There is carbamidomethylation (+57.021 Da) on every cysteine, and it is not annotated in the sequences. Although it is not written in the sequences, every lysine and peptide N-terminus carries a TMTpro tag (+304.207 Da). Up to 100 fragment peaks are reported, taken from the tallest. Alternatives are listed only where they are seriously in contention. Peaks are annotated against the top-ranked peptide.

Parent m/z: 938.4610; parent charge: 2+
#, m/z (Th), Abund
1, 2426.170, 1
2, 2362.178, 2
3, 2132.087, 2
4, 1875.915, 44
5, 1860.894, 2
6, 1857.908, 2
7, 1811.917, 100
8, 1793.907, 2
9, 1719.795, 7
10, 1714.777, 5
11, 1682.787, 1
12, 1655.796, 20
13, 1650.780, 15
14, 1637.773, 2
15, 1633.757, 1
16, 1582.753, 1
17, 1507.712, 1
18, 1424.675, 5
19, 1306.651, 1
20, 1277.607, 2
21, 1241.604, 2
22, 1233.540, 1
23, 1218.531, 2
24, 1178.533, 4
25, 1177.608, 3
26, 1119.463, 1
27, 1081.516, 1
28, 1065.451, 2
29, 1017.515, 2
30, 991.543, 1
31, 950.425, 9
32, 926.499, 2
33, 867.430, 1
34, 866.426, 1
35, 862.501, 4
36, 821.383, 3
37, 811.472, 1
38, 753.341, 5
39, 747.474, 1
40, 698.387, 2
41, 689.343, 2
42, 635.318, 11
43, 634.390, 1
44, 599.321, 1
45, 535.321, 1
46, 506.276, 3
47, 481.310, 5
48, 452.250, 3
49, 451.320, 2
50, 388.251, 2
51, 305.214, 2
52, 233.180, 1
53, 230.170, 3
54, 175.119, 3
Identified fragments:
* 175.12 = y1 +R
* 506.28 = y4 +MLS
* 635.32 = y5 +E
* 821.38 = y7 +AD
* 950.43 = y8 +E
* 1065.45 = y9 +D
* 1178.53 = y10 +L
* 1277.61 = y11 +V
* 1424.68 = y12 +F
* 452.25 = b1 +M(+15.99)
* 599.32 = b2 +F
* 698.39 = b3 +V
* 811.47 = b4 +L
* 926.50 = b5 +D
* 1241.60 = b8 +EAD
* 535.32 = b2-CH4SO
* 634.39 = b3-CH4SO
* 747.47 = b4-CH4SO
* 862.50 = b5-CH4SO
* 991.54 = b6-CH4SO
* 1177.61 = b8-CH4SO
* 1306.65 = b9-CH4SO
* 1875.92 = p
* 305.21 = tag ion
Candidate: M(+15.99)FVLDEADEMLSR 0.99
Formula: C74[13C]7H131N17[15N]2O27S2 | Monoisotopic mass: 1874.9079 Da | Precursor error: -0.2 ppm | Matched intensity: 37% | Cleavages seen: 9 of 12 | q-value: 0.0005 | Observed mass: 1874.907 Da | Order taken from the database: A7-D8, M10-S12

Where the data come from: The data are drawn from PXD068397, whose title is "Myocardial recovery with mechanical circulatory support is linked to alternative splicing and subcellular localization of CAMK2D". Taxonomy: Homo sapiens. Protein cleavage by trypsin. Spectrometer: Q Exactive HF-X. Charge deconvolution was applied to those fragments whose charge was readable.